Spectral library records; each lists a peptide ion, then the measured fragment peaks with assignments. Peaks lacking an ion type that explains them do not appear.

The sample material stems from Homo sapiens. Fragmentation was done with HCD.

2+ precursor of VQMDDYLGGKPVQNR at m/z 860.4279
MZ=175.119|INT=19 "y1"
MZ=211.108|INT=13 "b2-NH3"
MZ=228.135|INT=64 "b2"
MZ=289.162|INT=9 "y2"
MZ=362.103|INT=8 "internal MDD"
MZ=417.221|INT=10 "y3"
MZ=566.320|INT=8 "y10^2"
MZ=566.821|INT=10 "y10^2 iso1"
MZ=589.230|INT=11 "b5"
MZ=613.343|INT=100 "y5"
MZ=681.348|INT=8 "y12^2"
MZ=741.437|INT=9 "y6"
MZ=746.864|INT=29 "y13^2"
MZ=752.294|INT=7 "b6"
MZ=798.461|INT=22 "y7"
MZ=802.388|INT=11 "y14-NH3^2"
MZ=810.892|INT=13 "y14^2"
MZ=851.423|INT=8 "precursor-H2O^2"
MZ=851.921|INT=10 "precursor-NH3^2"
MZ=855.481|INT=93 "y8"
MZ=968.564|INT=49 "y9"
MZ=1131.630|INT=22 "y10"
MZ=1246.653|INT=16 "y11"
MZ=1361.690|INT=19 "y12"
MZ=1492.724|INT=30 "y13"
Confidence: 0.99

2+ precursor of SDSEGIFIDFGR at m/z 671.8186
MZ=120.081|INT=9 "immonium F"
MZ=175.071|INT=6 "a2"
MZ=175.119|INT=7 "y1"
MZ=189.087|INT=5 "internal SE-CO"
MZ=199.071|INT=5 "internal SE-H2O"
MZ=203.066|INT=17 "b2"
MZ=217.081|INT=10 "internal SE"
MZ=232.140|INT=7 "y2"
MZ=272.087|INT=10 "b3-H2O"
MZ=274.104|INT=14 "internal SEG"
MZ=290.097|INT=7 "b3"
MZ=379.208|INT=31 "y3"
MZ=401.128|INT=7 "b4-H2O"
MZ=458.150|INT=10 "b5-H2O"
MZ=476.162|INT=3 "b5"
MZ=494.235|INT=26 "y4"
MZ=571.235|INT=5 "b6-H2O"
MZ=607.318|INT=25 "y5"
MZ=754.387|INT=100 "y6"
MZ=867.474|INT=15 "y7"
MZ=924.495|INT=53 "y8"
MZ=1053.525|INT=8 "y9"
MZ=1140.562|INT=12 "y10"
Confidence: 0.99

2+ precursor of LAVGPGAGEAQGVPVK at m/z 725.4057
MZ=101.071|INT=26 "immonium Q"
MZ=127.087|INT=17 "internal GP-CO"
MZ=129.102|INT=75 "y1-H2O"
MZ=130.086|INT=20 "y1-NH3"
MZ=147.113|INT=51 "y1"
MZ=155.081|INT=23 "internal GP"
MZ=157.134|INT=29 "a2"
MZ=169.133|INT=23 "internal VP-CO"
MZ=185.129|INT=68 "b2"
MZ=197.129|INT=34 "internal VP"
MZ=212.104|INT=14 "internal GPG"
MZ=226.119|INT=14 "internal PGA"
MZ=228.135|INT=11 "internal AVG"
MZ=283.141|INT=15 "internal GPGA"
MZ=343.234|INT=100 "y3"
MZ=555.300|INT=43 "y12^2"
MZ=583.812|INT=24 "y13^2"
MZ=698.419|INT=15 "y7"
MZ=884.481|INT=42 "y9"
MZ=955.520|INT=14 "y10"
MZ=1012.552|INT=21 "y11"
MZ=1109.596|INT=28 "y12"
MZ=1166.618|INT=29 "y13"
Confidence: 0.99

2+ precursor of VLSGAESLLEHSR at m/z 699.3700
MZ=175.119|INT=12 "y1"
MZ=185.165|INT=50 "a2"
MZ=213.160|INT=7 "b2"
MZ=216.096|INT=5 "internal SGA"
MZ=339.202|INT=6 "b4-H2O"
MZ=399.209|INT=15 "y3"
MZ=528.256|INT=11 "y4"
MZ=593.300|INT=42 "y11^2"
MZ=641.339|INT=37 "y5"
MZ=690.357|INT=10 "precursor-H2O^2"
MZ=841.455|INT=37 "y7"
MZ=970.496|INT=27 "y8"
MZ=1041.523|INT=15 "y9"
MZ=1098.546|INT=23 "y10"
MZ=1185.585|INT=100 "y11"
Confidence: 0.90

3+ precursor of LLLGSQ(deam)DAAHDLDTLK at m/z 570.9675
MZ=110.072|INT=4 "immonium H"
MZ=129.102|INT=12 "y1-H2O"
MZ=130.086|INT=11 "y1-NH3"
MZ=147.113|INT=20 "y1"
MZ=199.180|INT=100 "a2"
MZ=227.175|INT=40 "b2"
MZ=260.196|INT=4 "y2"
MZ=344.182|INT=5 "y6-NH3^2"
MZ=361.242|INT=21 "y3"
MZ=476.272|INT=3 "y4"
MZ=481.204|INT=3 "internal HDLD"
MZ=492.260|INT=4 "y9^2"
MZ=589.356|INT=9 "y5"
MZ=657.813|INT=9 "y12^2"
MZ=677.318|INT=14 "y13-H2O^2"
MZ=686.320|INT=33 "y13^2"
MZ=704.376|INT=17 "y6"
MZ=733.852|INT=8 "y14-H2O^2"
MZ=742.863|INT=36 "y14^2"
MZ=841.440|INT=15 "y7"
MZ=912.481|INT=11 "y8"
MZ=983.520|INT=3 "y9"
MZ=1098.541|INT=8 "y10"
MZ=1371.648|INT=3 "y13"
Confidence: 0.99

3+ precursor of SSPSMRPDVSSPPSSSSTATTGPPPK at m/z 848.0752
MZ=147.077|INT=7 "a2"
MZ=157.098|INT=4 "internal SP-CO"
MZ=175.071|INT=8 "b2"
MZ=185.093|INT=8 "internal SP"
MZ=244.166|INT=4 "y2"
MZ=282.146|INT=7 "internal SPP"
MZ=341.218|INT=8 "y3"
MZ=438.272|INT=12 "y4"
MZ=479.227|INT=4 "b9^2"
MZ=495.293|INT=10 "y5"
MZ=596.340|INT=5 "y6"
MZ=605.783|INT=6 "b12-H2O^2"
MZ=646.298|INT=5 "b6"
MZ=657.830|INT=5 "y14^2"
MZ=658.332|INT=6 "y14^2 iso1"
MZ=697.351|INT=8 "y15-H2O^2"
MZ=697.395|INT=5 "y7"
MZ=706.357|INT=100 "y15^2"
MZ=768.427|INT=10 "y8"
MZ=858.378|INT=6 "b8"
MZ=869.471|INT=11 "y9"
MZ=956.510|INT=10 "y10"
MZ=957.438|INT=13 "b9"
MZ=1043.536|INT=11 "y11"
MZ=1044.482|INT=7 "b10"
MZ=1101.498|INT=5 "b23^2"
MZ=1103.515|INT=9 "a11"
MZ=1113.496|INT=20 "b11-H2O"
MZ=1130.570|INT=10 "y12"
MZ=1131.508|INT=53 "b11"
MZ=1184.573|INT=5 "y24^2"
MZ=1217.601|INT=10 "y13"
MZ=1314.656|INT=27 "y14"
MZ=1411.701|INT=5 "y15"
Confidence: 0.99